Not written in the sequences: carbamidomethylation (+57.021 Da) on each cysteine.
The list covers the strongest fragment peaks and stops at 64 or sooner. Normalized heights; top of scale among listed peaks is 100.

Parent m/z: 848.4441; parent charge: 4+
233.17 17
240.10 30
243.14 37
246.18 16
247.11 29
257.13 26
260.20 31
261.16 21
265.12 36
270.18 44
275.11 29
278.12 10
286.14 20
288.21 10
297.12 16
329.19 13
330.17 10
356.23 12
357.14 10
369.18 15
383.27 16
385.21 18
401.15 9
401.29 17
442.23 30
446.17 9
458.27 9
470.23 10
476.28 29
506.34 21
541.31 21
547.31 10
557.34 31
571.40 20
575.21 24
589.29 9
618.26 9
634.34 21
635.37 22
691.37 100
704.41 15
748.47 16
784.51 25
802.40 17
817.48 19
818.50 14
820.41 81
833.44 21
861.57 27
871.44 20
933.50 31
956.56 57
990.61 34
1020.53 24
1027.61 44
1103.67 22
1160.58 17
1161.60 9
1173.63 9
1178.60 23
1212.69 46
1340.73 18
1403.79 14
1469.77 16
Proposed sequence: unknown

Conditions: The sample under study is from Borreliella burgdorferi. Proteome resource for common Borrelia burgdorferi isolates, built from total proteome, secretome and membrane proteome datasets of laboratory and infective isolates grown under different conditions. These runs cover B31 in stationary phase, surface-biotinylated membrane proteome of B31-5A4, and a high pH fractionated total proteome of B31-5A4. Conditions of this sample: strain: B31; time: stationary phase; method: Q Exactive.